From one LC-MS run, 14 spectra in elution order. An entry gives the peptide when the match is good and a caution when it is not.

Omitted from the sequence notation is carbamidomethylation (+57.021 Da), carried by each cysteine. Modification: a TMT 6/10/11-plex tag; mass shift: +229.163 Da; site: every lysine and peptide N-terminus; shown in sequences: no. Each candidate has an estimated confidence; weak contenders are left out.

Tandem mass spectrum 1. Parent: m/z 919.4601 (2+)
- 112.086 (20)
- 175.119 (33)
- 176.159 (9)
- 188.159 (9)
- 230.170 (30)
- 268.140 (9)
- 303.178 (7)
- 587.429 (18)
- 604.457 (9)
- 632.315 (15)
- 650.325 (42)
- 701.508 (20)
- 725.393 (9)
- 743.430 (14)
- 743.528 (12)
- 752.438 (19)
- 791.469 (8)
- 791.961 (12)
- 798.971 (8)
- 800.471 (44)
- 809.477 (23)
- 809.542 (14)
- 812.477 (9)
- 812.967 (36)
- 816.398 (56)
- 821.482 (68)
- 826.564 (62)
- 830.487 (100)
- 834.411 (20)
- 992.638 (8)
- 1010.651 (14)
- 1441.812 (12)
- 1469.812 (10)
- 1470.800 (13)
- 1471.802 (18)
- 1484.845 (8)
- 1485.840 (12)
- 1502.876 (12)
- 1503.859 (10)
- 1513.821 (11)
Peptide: KRT[+79.9663]PS[+79.9663]PSYQR (0.90); KRT[+79.9663]PSPS[+79.9663]YQR (0.10)
Positional isomers that this scan does not fully resolve.
Intensity explained: 34%
Identified fragments, taking the likeliest candidate: 112.09 (imm R-17), 175.12 (y1), 230.17 (cleaved tag), 303.18 (y2), 587.43 (b1), 632.32 (y5-18), 650.33 (y5), 743.53 (b2), 816.40 (y7-98), 826.56 (b3-98)

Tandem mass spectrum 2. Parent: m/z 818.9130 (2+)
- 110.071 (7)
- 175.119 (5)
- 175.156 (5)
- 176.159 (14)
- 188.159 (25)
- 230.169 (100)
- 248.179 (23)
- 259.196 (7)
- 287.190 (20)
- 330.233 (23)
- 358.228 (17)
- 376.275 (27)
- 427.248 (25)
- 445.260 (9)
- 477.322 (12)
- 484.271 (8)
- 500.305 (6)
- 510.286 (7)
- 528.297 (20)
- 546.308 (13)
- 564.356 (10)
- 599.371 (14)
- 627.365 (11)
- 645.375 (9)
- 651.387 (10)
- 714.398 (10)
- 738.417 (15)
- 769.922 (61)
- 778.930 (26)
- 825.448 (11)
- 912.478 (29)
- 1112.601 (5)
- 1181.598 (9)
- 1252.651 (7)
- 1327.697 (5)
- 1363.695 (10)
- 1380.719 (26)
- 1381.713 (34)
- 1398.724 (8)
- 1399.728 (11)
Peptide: GASTVS[+79.9663]SSSSTK (0.85); GAS[+79.9663]TVSSSSSTK (0.05); GAST[+79.9663]VSSSSSTK (0.05)
Positional isomers that this scan does not fully resolve.
Intensity explained: 60%
Identified fragments, taking the likeliest candidate: 230.17 (cleaved tag), 259.20 (a1), 287.19 (b1), 330.23 (a2), 358.23 (b2), 376.28 (y1), 427.25 (b3-18), 445.26 (b3), 477.32 (y2), 528.30 (b4-18), 546.31 (b4), 564.36 (y3), 627.37 (b5-18), 645.38 (b5), 651.39 (y4), 714.40 (b6-98), 738.42 (y5), 769.92 (p-98(2+)), 825.45 (y6), 1252.65 (y11-98)

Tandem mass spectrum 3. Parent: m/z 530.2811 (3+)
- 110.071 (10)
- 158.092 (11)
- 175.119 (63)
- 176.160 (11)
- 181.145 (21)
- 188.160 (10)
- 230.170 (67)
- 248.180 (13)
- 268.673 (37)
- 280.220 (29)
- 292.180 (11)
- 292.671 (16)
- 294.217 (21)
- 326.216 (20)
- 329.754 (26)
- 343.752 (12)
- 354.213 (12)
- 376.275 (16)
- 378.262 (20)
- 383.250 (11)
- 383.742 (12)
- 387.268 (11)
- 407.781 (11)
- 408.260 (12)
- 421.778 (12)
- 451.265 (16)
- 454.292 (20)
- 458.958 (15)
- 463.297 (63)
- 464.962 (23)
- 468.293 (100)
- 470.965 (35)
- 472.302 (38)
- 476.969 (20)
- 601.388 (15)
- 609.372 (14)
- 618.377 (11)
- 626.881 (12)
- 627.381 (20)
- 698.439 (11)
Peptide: KVSS[+79.9663]T[+79.9663]PPVR (0.55); KVS[+79.9663]ST[+79.9663]PPVR (0.40)
Positional isomers that this scan does not fully resolve.
Identified fragments, taking the likeliest candidate: 158.09 (y1-17), 175.12 (y1), 230.17 (cleaved tag), 294.22 (b1(2+)), 343.75 (b2(2+)), 354.21 (y3-17), 378.26 (b3-18(2+)), 387.27 (b3(2+)), 421.78 (b4-98(2+)), 451.27 (y4-17), 468.29 (y4)

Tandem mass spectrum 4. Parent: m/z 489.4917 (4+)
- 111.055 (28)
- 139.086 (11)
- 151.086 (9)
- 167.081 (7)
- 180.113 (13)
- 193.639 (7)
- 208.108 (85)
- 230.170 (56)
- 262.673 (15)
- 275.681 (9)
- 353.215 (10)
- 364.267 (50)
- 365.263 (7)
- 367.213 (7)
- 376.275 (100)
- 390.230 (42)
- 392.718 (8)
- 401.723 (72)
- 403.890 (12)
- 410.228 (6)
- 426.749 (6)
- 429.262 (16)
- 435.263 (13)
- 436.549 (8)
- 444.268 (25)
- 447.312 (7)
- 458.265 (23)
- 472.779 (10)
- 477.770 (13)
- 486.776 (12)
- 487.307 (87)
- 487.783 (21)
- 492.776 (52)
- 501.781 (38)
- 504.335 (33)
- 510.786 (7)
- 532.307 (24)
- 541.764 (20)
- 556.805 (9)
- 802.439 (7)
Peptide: RYPSS[+79.9663]ISSS[+79.9663]PQK (0.55); RYPSS[+79.9663]IS[+79.9663]SSPQK (0.25); RYPSS[+79.9663]ISS[+79.9663]SPQK (0.10)
Positional isomers that this scan does not fully resolve.
Identified fragments, taking the likeliest candidate: 193.64 (b1(2+)), 230.17 (cleaved tag), 367.21 (b4(2+)), 376.28 (y1), 401.72 (b5-98(2+)), 458.27 (b6-98(2+)), 487.31 (y2-17), 501.78 (b7-98(2+)), 504.34 (y2), 532.31 (b2-17), 541.76 (b7-18(2+)), 802.44 (b5-98)

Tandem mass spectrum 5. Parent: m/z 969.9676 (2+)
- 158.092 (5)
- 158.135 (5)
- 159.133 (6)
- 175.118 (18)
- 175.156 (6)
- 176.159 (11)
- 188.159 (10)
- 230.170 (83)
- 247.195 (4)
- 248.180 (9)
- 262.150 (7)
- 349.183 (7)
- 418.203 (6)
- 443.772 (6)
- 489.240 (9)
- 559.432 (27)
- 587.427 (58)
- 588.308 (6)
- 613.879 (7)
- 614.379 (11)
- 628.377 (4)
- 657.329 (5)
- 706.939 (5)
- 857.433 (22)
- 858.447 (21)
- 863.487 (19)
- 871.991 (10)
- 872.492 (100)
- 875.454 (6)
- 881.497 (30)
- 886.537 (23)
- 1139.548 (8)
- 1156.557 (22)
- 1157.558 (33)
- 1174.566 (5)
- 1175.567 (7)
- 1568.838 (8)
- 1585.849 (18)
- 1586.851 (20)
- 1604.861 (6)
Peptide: KPSDS[+79.9663]LSVAS[+79.9663]SSR (0.45); KPSDSLS[+79.9663]VAS[+79.9663]SSR (0.45)
Positional isomers that this scan does not fully resolve.
Identified fragments, taking the likeliest candidate: 158.09 (y1-17), 175.12 (y1), 230.17 (cleaved tag), 262.15 (y2), 349.18 (y3), 418.20 (y4-98), 489.24 (y5-98), 559.43 (a1), 587.43 (b1), 588.31 (y6-98), 886.54 (b4)

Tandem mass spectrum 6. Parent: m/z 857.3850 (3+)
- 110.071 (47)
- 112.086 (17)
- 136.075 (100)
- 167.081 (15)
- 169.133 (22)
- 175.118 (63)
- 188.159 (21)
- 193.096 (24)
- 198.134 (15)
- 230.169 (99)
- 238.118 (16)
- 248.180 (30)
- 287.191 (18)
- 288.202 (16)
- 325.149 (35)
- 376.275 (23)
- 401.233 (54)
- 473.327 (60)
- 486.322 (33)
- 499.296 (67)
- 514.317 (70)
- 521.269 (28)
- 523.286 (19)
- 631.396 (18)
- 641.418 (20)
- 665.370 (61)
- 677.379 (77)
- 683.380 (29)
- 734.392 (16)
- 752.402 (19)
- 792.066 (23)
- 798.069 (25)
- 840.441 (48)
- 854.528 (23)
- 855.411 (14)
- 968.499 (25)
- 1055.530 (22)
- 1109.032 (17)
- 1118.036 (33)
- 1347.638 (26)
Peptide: GNIYYQSYEHRS[+79.9663]PS[+79.9663]PNIR (0.70); GNIYYQSY[+79.9663]EHRS[+79.9663]PSPNIR (0.15); GNIYYQSY[+79.9663]EHRSPS[+79.9663]PNIR (0.05)
Positional isomers that this scan does not fully resolve.
Identified fragments, taking the likeliest candidate: 110.07 (imm H), 112.09 (imm R-17), 136.08 (imm Y), 175.12 (y1), 230.17 (cleaved tag), 287.19 (b1), 288.20 (y2), 401.23 (b2), 486.32 (a3), 499.30 (y4), 514.32 (b3), 665.37 (y6-98), 677.38 (b4), 840.44 (b5), 855.41 (b12-98(2+)), 968.50 (b6), 1055.53 (b7), 1347.64 (b9)

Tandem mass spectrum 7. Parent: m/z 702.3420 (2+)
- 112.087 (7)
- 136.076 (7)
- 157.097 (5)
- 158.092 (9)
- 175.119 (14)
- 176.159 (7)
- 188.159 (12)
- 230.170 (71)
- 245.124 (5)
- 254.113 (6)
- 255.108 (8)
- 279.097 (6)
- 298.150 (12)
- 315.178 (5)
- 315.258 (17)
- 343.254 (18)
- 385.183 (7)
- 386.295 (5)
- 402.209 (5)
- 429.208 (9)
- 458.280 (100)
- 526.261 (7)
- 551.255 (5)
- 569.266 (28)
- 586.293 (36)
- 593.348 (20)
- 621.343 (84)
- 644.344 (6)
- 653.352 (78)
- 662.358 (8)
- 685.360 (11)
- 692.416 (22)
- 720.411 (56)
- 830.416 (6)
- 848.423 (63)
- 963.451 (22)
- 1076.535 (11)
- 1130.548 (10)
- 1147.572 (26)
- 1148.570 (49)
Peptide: LDYVPSS[+79.9663]ASR (0.70); LDYVPSSAS[+79.9663]R (0.20); LDYVPS[+79.9663]SASR (0.10)
Positional isomers that this scan does not fully resolve.
Identified fragments, taking the likeliest candidate: 112.09 (imm R-17), 136.08 (imm Y), 158.09 (y1-17), 175.12 (y1), 230.17 (cleaved tag), 245.12 (y2-17), 279.10 (internal DY), 315.18 (y3-18), 315.26 (a1), 343.25 (b1), 402.21 (y4-98), 458.28 (b2), 586.29 (y6-98), 593.35 (a3), 621.34 (b3), 653.35 (p-98(2+)), 685.36 (y7-98), 692.42 (a4), 720.41 (b4), 848.42 (y8-98), 963.45 (y9-98)

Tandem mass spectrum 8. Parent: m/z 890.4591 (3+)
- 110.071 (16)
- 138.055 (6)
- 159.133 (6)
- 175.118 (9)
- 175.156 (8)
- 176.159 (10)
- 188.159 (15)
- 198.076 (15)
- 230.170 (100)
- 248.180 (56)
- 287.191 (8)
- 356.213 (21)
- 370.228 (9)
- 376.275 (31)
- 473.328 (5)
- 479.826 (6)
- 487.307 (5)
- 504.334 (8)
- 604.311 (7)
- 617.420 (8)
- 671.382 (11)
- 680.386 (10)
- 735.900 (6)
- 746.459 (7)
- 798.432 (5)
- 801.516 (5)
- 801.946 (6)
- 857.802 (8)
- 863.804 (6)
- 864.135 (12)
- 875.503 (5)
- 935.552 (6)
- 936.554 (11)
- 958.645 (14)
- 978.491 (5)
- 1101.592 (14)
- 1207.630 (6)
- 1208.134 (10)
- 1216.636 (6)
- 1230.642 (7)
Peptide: GS[+79.9663]LGSQGAKDEPEEELQK (0.85); GSLGS[+79.9663]QGAKDEPEEELQK (0.10)
Positional isomers that this scan does not fully resolve.
Intensity explained: 48%
Identified fragments, taking the likeliest candidate: 230.17 (cleaved tag), 287.19 (b1), 356.21 (b2-98), 376.28 (y1), 487.31 (y2-17), 504.33 (y2), 617.42 (y3), 671.38 (b10-98(2+)), 735.90 (b11-98(2+)), 746.46 (y4), 798.43 (b7-98), 857.80 (p-98(3+)), 875.50 (y5), 1101.59 (y7), 1230.64 (y8)

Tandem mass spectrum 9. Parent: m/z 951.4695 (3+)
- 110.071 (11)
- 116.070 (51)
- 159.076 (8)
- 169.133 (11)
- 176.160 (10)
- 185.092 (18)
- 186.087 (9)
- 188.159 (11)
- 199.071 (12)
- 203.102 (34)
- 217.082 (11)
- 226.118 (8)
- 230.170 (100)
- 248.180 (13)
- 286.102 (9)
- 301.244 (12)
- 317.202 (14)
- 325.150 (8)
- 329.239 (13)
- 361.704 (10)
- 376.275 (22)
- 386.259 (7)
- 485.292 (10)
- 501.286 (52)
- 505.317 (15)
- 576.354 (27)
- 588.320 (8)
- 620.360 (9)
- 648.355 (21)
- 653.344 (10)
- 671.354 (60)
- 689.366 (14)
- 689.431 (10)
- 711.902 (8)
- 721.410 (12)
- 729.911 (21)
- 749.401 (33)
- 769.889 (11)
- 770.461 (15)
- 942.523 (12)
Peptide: VGDSTPVSEKPVSAAVDANAS[+79.9663]ESP (0.55); VGDSTPVSEKPVSAAVDANASES[+79.9663]P (0.20); VGDSTPVSEKPVS[+79.9663]AAVDANASESP (0.10); something unlisted (0.15)
Positional isomers that this scan does not fully resolve.
Identified fragments, taking the likeliest candidate: 116.07 (y1), 159.08 (internal SA), 185.09 (y2-18), 186.09 (internal AN), 199.07 (internal SE-18), 203.10 (y2), 217.08 (internal SE), 230.17 (cleaved tag), 301.24 (a1), 329.24 (b1), 386.26 (b2), 501.29 (b3), 588.32 (b4), 671.35 (b5-18), 689.37 (b5), 729.91 (b10(2+)), 770.46 (internal PVSEK), 942.52 (b15(2+))

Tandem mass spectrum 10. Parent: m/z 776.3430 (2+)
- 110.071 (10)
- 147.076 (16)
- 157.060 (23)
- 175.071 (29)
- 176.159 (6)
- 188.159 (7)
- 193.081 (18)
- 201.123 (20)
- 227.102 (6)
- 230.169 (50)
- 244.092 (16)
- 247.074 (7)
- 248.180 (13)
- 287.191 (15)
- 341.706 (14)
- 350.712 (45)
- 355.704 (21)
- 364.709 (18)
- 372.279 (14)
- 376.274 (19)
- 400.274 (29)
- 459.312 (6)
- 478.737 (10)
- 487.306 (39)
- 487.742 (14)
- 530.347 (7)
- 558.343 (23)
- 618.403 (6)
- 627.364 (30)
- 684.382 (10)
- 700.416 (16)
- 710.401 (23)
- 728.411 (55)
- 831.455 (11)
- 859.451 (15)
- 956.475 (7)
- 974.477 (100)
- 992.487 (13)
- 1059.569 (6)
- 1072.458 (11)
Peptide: GLSAS[+79.9663]TMDLSSSS (0.80); GLSAST[+79.9663]MDLSSSS (0.15)
Positional isomers that this scan does not fully resolve.
Identified fragments, taking the likeliest candidate: 175.07 (y2-18), 193.08 (y2), 201.12 (internal LS), 230.17 (cleaved tag), 247.07 (internal MD), 287.19 (b1), 372.28 (a2), 400.27 (b2), 459.31 (a3), 487.31 (b3), 530.35 (a4), 558.34 (b4), 627.36 (b5-98), 728.41 (b6-98), 859.45 (b7-98), 974.48 (b8-98), 1072.46 (b8)

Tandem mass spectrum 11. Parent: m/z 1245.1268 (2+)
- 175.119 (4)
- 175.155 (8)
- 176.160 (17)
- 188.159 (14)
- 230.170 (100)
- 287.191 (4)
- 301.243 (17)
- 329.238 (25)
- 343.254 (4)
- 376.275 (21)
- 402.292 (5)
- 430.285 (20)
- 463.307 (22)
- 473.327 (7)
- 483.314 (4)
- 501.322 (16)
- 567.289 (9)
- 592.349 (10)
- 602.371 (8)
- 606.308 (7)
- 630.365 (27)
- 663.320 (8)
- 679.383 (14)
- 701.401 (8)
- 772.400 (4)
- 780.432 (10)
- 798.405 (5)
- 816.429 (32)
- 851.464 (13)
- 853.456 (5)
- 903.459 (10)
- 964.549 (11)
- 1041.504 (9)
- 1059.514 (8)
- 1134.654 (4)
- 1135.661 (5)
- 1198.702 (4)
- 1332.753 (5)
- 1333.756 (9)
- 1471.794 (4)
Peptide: VTAEADSSS[+79.9663]PTGILATSESK (0.75); VTAEADSS[+79.9663]SPTGILATSESK (0.20)
Positional isomers that this scan does not fully resolve.
Identified fragments, taking the likeliest candidate: 230.17 (cleaved tag), 301.24 (a1), 329.24 (b1), 376.28 (y1), 402.29 (a2), 430.29 (b2), 463.31 (y2), 473.33 (a3), 483.31 (b3-18), 501.32 (b3), 592.35 (y3), 602.37 (a4), 630.37 (b4), 679.38 (y4), 701.40 (b5), 780.43 (y5), 816.43 (b6), 851.46 (y6), 903.46 (b7), 964.55 (y7), 1059.51 (b9-98), 1134.65 (y9), 1135.66 (y9 isotope), 1332.75 (y11)

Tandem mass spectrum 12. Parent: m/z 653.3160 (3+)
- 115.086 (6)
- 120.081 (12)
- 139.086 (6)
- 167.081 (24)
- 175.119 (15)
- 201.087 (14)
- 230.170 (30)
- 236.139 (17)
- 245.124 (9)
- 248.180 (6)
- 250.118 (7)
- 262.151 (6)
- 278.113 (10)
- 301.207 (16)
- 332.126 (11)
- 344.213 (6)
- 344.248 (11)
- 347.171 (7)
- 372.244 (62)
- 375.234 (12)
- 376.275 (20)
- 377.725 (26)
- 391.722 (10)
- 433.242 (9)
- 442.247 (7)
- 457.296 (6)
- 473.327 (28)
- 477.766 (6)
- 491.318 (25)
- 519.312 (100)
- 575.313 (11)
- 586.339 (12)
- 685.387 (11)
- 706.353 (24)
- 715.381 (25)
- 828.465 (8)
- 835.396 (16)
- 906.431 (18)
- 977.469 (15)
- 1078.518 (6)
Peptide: AAFPS[+79.9663]PTAAEMAEISR (0.99)
Intensity explained: 63%
Identified fragments: 120.08 (imm F), 175.12 (y1), 201.09 (internal AE), 230.17 (cleaved tag), 245.12 (y2-17), 262.15 (y2), 301.21 (b1), 332.13 (internal AEM), 344.25 (a2), 372.24 (b2), 375.23 (y3), 491.32 (a3), 519.31 (b3), 575.31 (y5), 685.39 (b5-98), 706.35 (y6), 835.40 (y7), 906.43 (y8), 977.47 (y9), 1078.52 (y10)

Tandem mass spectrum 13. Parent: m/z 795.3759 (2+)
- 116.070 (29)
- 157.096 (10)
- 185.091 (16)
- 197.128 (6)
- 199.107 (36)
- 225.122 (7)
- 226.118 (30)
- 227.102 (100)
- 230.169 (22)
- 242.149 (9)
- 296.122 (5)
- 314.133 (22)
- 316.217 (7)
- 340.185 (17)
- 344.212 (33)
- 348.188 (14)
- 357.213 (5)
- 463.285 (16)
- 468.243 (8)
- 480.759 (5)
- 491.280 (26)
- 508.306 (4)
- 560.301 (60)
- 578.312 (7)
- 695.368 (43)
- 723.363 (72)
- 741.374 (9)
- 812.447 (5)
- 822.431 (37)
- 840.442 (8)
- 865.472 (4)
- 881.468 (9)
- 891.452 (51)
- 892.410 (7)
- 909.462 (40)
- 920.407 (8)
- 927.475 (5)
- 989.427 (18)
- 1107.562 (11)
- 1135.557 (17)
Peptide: NFS[+79.9663]YVSPELQP (0.55); NFSYVS[+79.9663]PELQP (0.45)
Positional isomers that this scan does not fully resolve.
Identified fragments, taking the likeliest candidate: 116.07 (y1), 157.10 (internal SP-28), 185.09 (internal SP), 226.12 (y2-18), 227.10 (y2-17), 230.17 (cleaved tag), 242.15 (internal LQ), 296.12 (internal SPE-18), 314.13 (internal SPE), 316.22 (a1), 340.19 (y3-17), 344.21 (b1), 357.21 (y3), 463.29 (a2), 468.24 (y4-18), 491.28 (b2), 560.30 (b3-98), 723.36 (b4-98), 822.43 (b5-98), 892.41 (a5), 909.46 (b6-98), 920.41 (b5), 989.43 (b6-18), 1135.56 (b8-98)

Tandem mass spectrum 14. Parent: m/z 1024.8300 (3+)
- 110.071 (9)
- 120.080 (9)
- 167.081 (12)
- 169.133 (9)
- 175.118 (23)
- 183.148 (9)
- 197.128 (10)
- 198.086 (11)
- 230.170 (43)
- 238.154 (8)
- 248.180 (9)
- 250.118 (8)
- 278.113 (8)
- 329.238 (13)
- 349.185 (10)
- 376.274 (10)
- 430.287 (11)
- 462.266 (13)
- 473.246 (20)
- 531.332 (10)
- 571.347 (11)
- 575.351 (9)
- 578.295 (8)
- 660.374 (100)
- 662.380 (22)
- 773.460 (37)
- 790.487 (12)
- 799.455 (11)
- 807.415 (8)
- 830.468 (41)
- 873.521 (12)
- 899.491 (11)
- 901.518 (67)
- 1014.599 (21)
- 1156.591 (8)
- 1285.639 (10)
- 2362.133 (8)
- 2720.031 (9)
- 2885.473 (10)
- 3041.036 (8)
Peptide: VTTEIQLPSQS[+79.9663]PVEEQS[+79.9663]PASLSSLR (0.70); VTTEIQLPS[+79.9663]QSPVEEQS[+79.9663]PASLSSLR (0.25)
Positional isomers that this scan does not fully resolve.
Identified fragments, taking the likeliest candidate: 169.13 (internal PV-28), 175.12 (y1), 197.13 (internal PV), 230.17 (cleaved tag), 329.24 (b1), 430.29 (b2), 462.27 (y4), 531.33 (b3), 575.35 (y5), 660.37 (b4), 662.38 (y6), 773.46 (b5), 830.47 (y8), 873.52 (a6), 899.49 (y9-98), 901.52 (b6), 1014.60 (b7), 1156.59 (y11-98), 1285.64 (y12-98)

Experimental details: Material from Homo sapiens was analysed. Four biliary tract cancer cell lines were treated with the LAT1-specific inhibitor JPH203 to examine changes in protein expression and phosphorylation signalling. Treated and control samples of each cell line were labelled with tandem mass tags and analysed as whole proteome and as IMAC-enriched phosphoproteome, each labelled set split into several fractions. The sample: strain: KKU-213; material: biliary tract cancer cells; extract: IMAC phosphopeptide enrichment. Proteins were proteolysed with trypsin. The spectra were recorded on Q Exactive.